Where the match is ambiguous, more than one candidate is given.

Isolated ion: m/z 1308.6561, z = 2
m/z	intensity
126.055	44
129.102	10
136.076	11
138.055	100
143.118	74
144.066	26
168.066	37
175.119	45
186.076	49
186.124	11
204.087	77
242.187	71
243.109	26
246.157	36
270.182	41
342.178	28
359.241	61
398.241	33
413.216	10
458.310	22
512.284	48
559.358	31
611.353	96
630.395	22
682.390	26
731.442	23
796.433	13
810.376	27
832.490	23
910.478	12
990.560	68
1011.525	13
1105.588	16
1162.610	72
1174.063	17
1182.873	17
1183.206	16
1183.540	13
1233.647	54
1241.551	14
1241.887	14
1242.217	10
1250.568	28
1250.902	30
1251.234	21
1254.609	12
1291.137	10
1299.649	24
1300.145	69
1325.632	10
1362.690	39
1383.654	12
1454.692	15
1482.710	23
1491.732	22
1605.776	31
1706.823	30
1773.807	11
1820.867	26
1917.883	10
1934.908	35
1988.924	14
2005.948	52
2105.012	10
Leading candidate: [Carbamidomethyl]-LVQNVANNTNEEAGDGTTTATVLAR
Probability correct: 70%
Also possible: none
Observed mass: 2615.298 Da
Fragment ions: y1 at 175.12 | y2 at 246.16 | y3 at 359.24 | y4 at 458.31 | y5 at 559.36 | y6 at 630.40 | y7 at 731.44 | y8 at 832.49 | y10 at 990.56 | y11 at 1105.59 | y12 at 1162.61 | y13 at 1233.65 | y14 at 1362.69 | y15 at 1491.73 | y16 at 1605.78 | y17 at 1706.82 | y18 at 1820.87 | y19 at 1934.91 | y20 at 2005.95 | y21 at 2105.01 | y23²⁺ at 1174.06 | b2 at 270.18 | b3 at 398.24 | b4 at 512.28 | b5 at 611.35 | b6 at 682.39 | b7 at 796.43 | b8 at 910.48 | b9 at 1011.53 | b11 at 1254.61 | b12 at 1383.65 | b13 at 1454.69 | y19-NH3 at 1917.88 | y20-NH3 at 1988.92 | a1 at 143.12 | a2 at 242.19 | p-H2O²⁺ at 1299.65 | p-NH3²⁺ at 1300.15 | internal QN at 243.11 | internal VQN at 342.18 | internal QNVA at 413.22

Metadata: The sample derives from Bombyx mori. Experimental condition: extract: HILIC glycopeptide enrichment, trypsin in-solution digest. The proteins underwent trypsin digestion. How were the spectra acquired? On Q Exactive HF, using HCD.